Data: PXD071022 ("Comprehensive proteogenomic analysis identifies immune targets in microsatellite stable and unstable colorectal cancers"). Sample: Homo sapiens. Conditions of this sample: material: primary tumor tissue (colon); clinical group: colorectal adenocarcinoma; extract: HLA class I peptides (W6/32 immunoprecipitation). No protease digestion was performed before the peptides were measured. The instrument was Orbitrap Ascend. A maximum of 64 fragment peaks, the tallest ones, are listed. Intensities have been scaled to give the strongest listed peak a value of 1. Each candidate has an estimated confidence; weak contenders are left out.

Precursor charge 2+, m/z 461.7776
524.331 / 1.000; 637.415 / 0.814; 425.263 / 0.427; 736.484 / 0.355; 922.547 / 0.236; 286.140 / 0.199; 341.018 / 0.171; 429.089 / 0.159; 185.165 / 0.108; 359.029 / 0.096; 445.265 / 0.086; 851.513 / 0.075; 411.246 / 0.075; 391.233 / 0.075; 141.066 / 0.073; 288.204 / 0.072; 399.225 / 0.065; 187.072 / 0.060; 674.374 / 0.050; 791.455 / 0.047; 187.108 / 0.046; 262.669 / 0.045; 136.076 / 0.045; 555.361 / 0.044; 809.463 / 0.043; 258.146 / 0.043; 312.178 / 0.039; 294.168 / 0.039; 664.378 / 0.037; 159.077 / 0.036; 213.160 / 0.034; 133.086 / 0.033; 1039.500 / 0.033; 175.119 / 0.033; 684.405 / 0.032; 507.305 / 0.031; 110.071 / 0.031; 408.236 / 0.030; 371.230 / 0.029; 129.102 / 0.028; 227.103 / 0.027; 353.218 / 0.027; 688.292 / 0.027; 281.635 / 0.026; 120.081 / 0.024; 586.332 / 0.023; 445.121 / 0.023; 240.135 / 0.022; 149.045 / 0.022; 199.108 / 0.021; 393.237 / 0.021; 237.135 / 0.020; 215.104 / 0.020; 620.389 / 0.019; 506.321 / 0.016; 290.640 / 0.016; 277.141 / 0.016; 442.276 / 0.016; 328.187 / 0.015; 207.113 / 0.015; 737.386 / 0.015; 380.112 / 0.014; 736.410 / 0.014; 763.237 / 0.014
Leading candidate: ADVLVHRL
How sure: moderate, 65%
Runners-up: ADVIVHRL [very weak, 35%]
The I/L forms fit the peaks equally well.
Explained peaks, taking the likeliest candidate: 288.204 (y(2)) | 425.263 (y(3)) | 524.331 (y(4)) | 262.669 (y(4)(2+)) | 637.415 (y(5)) | 736.484 (y(6)) | 851.513 (y(7)) | 187.072 (b(2)) | 286.140 (b(3)) | 399.225 (b(4)) | 791.455 (b(7)) | 408.236 (y(3)-17) | 506.321 (y(4)-18) | 507.305 (y(4)-17) | 620.389 (y(5)-17) | 159.077 (a(2)) | 258.146 (a(3)) | 371.230 (a(4)) | 922.547 (parent) | 185.165 (internal VL-28) | 187.108 (internal DV-28) | 213.160 (internal VL) | 215.104 (internal DV) | 237.135 (internal VH) | 294.168 (internal HR) | 328.187 (internal DVL) | 393.237 (internal VHR) | 110.071 (immonium H)